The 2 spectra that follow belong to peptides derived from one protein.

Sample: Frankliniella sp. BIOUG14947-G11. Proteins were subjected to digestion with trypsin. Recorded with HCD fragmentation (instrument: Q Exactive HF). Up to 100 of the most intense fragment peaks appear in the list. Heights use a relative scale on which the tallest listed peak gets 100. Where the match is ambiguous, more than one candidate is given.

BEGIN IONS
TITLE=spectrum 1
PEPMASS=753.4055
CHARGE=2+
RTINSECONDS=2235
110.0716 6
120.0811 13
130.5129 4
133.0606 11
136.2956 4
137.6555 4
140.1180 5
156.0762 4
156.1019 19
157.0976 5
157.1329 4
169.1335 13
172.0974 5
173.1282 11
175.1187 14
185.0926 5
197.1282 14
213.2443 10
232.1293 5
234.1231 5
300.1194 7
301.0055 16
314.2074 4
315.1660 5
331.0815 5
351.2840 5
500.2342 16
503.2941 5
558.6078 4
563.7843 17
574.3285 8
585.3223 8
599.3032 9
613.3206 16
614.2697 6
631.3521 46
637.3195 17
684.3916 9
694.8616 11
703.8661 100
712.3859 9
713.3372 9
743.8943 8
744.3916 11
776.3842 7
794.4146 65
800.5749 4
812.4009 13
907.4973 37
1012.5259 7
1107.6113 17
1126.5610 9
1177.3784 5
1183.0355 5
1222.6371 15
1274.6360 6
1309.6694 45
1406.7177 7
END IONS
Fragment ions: 175.1187 y1 +R | 503.2941 y4 +QTV | 574.3285 y5 +A | 631.3521 y6 +G | 794.4146 y7 +Y | 907.4973 y8 +L | 1107.6113 y9 +K[Lactyl] | 1222.6371 y10 +D | 1309.6694 y11 +S | 1406.7177 y12 +P | 703.8661 y12(2+) | 197.1282 b2 +VP | 599.3032 b5 +SDK[Lactyl] | 712.3859 b6 +L | 694.8616 y12-H2O(2+) | 169.1335 a2 | 684.3916 a6 | 744.3916 prec-H2O(2+) | 157.0976 internal-PS-CO | 185.0926 internal-PS | 300.1194 internal-PSD | 314.2074 internal-K[Lactyl]L | 500.2342 internal-PSDK[Lactyl] | 613.3206 internal-PSDK[Lactyl]L | 776.3842 internal-PSDK[Lactyl]LY
Putative peptide: VPSDK[Lactyl]LYGAQTVR [fairly confident, 90%]

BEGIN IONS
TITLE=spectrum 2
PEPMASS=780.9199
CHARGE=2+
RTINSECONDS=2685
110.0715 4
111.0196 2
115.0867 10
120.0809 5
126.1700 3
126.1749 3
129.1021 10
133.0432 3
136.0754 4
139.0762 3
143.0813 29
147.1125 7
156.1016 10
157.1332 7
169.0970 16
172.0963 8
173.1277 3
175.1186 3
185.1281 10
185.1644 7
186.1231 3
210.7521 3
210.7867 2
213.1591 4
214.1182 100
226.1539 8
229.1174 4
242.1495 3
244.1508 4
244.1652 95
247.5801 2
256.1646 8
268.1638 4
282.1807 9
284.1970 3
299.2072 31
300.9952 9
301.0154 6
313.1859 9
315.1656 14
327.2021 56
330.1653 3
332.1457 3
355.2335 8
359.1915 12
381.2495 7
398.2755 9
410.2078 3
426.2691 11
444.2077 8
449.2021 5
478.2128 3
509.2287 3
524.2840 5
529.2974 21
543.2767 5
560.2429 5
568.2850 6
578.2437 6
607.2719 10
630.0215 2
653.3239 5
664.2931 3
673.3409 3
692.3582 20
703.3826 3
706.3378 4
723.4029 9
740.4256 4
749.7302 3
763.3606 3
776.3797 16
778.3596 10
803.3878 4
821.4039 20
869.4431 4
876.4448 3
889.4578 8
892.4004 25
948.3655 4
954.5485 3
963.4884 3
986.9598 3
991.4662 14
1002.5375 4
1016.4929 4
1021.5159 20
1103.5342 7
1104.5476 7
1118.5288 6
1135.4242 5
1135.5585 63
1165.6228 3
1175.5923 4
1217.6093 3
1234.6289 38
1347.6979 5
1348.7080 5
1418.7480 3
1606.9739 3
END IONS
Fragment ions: 147.1125 y1 +K | 244.1652 y2 +P | 359.1915 y3 +D | 529.2974 y5 +GL | 692.3582 y6 +Y | 821.4039 y7 +E | 1021.5159 y8 +K[Lactyl] | 1135.5585 y9 +N | 568.2850 y9(2+) | 1234.6289 y10 +V | 1418.7480 y12 +AL | 143.0813 b2 +AA | 214.1182 b3 +A | 327.2021 b4 +L | 426.2691 b5 +V | 740.4256 b7 +NK[Lactyl] | 129.1021 y1-H2O | 226.1539 y2-H2O | 803.3878 y7-H2O | 1118.5288 y9-NH3 | 1217.6093 y10-NH3 | 723.4029 b7-NH3 | 115.0867 a2 | 186.1231 a3 | 299.2072 a4 | 398.2755 a5 | 157.1332 internal-AL-CO | 185.1281 internal-AL | 185.1644 internal-LV-CO | 213.1591 internal-LV | 229.1174 internal-LD | 256.1646 internal-AAL | 284.1970 internal-ALV | 315.1656 internal-NK[Lactyl] | 330.1653 internal-K[Lactyl]E | 355.2335 internal-AALV | 444.2077 internal-NK[Lactyl]E | 449.2021 internal-YGLD | 543.2767 internal-VNK[Lactyl]E | 607.2719 internal-NK[Lactyl]EY | 136.0754 Imm-Y
Putative peptide: AAALVNK[Lactyl]EYGLDPK [fairly confident, 90%]

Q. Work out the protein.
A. fumarate hydratase (LOC113211942, A0A6J1T3T7, Frankliniella occidentalis).

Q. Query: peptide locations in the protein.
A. VPSDKLYGAQTVR (55-67), AAALVNKEYGLDPK (95-108).

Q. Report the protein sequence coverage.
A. 27 of its 504 residues (5%).